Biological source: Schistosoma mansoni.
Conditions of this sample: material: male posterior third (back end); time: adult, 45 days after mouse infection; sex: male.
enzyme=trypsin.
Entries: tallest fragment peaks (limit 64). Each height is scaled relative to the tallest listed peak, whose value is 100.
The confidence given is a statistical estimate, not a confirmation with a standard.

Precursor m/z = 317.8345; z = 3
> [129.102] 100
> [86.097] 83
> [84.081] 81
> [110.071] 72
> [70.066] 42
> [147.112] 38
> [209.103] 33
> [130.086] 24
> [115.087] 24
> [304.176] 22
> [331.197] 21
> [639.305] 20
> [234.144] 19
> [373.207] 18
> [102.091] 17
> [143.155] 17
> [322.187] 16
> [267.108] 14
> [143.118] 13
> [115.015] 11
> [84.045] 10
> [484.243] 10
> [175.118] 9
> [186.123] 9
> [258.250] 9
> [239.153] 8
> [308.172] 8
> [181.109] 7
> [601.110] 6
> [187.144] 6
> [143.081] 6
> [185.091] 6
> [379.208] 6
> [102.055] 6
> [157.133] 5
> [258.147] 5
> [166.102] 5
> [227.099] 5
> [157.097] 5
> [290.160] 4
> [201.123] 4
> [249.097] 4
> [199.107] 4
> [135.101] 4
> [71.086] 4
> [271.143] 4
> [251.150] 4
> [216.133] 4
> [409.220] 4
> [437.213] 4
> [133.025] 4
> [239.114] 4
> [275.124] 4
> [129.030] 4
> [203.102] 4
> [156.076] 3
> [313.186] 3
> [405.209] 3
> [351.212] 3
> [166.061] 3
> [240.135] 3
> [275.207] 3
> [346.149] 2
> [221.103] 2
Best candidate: AAGIHEPEK, probable
Mods: none | Monoisotopic mass: 950.4821 Da | Mass error: -0.5 ppm | Bonds covered: 4 of 8 | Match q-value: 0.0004 | Source protein: Metallo-beta-lactamase domain-containing protein 1 (A0A5K4F0M2) | Organism: Schistosoma mansoni
Marked peaks:
ion	m/z
y1 +K	147.112
y3 +PE	373.207
y5 +HE	639.305
y7^2+ +GI	405.209
b2 +AA	143.081
b4 +GI	313.186
y1-H2O	129.102
y1-NH3	130.086
y2-H2O	258.147
y4-H2O	484.243
a2	115.087
GIH internal	308.172
AGIH internal	379.208
GIHE internal	437.213
Imm-P	70.066
Imm-E-H2O	84.045
Imm-K-NH3	84.081
Imm-L/I	86.097
Imm-E	102.055
Imm-H	110.071